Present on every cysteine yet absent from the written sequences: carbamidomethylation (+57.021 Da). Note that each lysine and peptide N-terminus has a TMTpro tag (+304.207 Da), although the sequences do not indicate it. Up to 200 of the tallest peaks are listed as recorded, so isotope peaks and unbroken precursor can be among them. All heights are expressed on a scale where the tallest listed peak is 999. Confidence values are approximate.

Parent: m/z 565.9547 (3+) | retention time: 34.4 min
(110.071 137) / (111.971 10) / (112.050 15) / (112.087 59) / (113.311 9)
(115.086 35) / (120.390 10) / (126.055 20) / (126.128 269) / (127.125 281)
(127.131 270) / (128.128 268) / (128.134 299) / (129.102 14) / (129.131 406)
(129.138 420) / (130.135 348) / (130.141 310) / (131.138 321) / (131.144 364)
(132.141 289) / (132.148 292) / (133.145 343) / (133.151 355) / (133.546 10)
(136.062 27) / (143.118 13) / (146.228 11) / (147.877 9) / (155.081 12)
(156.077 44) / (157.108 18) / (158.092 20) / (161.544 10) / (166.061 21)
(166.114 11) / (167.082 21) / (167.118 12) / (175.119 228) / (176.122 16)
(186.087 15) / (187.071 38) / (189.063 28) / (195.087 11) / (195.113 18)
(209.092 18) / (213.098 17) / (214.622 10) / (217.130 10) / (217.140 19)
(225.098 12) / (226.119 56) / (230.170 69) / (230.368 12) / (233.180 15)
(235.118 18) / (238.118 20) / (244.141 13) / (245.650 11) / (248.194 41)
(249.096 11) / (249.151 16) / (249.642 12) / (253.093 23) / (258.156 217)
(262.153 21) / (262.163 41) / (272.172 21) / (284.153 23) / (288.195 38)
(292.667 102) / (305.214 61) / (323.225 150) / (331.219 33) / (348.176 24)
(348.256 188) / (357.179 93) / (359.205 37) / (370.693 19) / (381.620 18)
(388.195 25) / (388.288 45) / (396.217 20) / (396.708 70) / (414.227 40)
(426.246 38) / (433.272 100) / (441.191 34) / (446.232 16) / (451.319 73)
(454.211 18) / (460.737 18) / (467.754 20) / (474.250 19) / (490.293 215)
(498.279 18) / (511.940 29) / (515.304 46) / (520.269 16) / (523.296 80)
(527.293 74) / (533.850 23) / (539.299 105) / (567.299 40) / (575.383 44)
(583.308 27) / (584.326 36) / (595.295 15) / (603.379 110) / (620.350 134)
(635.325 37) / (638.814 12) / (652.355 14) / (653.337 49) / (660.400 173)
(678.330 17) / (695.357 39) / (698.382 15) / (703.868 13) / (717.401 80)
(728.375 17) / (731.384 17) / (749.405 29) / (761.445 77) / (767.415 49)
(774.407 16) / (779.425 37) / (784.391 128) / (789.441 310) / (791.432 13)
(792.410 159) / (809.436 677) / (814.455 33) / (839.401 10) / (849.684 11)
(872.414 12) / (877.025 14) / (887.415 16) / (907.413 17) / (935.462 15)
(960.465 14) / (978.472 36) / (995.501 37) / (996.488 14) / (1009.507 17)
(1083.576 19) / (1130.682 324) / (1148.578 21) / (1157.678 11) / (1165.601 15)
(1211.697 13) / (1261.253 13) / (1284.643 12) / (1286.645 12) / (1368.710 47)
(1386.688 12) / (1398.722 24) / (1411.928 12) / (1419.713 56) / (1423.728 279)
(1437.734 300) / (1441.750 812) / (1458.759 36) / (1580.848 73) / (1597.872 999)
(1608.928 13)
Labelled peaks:
175.119 y1 +R
331.219 y2 +R
166.114 y2^2+
515.304 y4 +PS
258.156 y4^2+
907.413 y7 +PQS(ph)
454.211 y7^2+
433.272 b1 +Q
490.293 b2 +G
603.379 b3 +I
660.400 b4 +G
789.441 b5 +E
157.108 y1-18
158.092 y1-17
498.279 y4-17
249.151 y4-18^2+
249.642 y4-17^2+
584.326 y5-98
292.667 y5-98^2+
809.436 y7-98
995.501 y9-98
1165.601 y11-98
583.308 y11-98^2+
1083.576 b8-98
575.383 a3
761.445 a5
357.179 internal GIGE
112.087 Imm-R-17
305.214 cleaved tag
126.128 tag reporter
127.125 tag reporter
127.131 tag reporter
128.128 tag reporter
128.134 tag reporter
129.131 tag reporter
129.138 tag reporter
130.135 tag reporter
130.141 tag reporter
131.138 tag reporter
131.144 tag reporter
132.141 tag reporter
132.148 tag reporter
133.145 tag reporter
133.151 tag reporter
176.122 y1 isotope
Best candidate: QGIGEPQS(ph)PSRR (secure)
Formula: C61[13C]7H116N21[15N]2O25P; Precursor mass error: -0.2 ppm; Matched intensity: 54%; Cleavages seen: 8 of 11; Protein: EF-hand domain-containing protein D2 (Efhd2, Q4FZY0); Residues: 66-77; Stretches of unproven order: P6-S8, P9-S10

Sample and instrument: Sample from Rattus norvegicus. Conditions of this sample: material: hippocampus; time: aged (70 weeks old at start); extract: phosphopeptide enrichment; tmt mix: ethanol gavage and water gavage rats; fraction: 5. The peptides result from digestion with trypsin. Recorded on Q Exactive HF.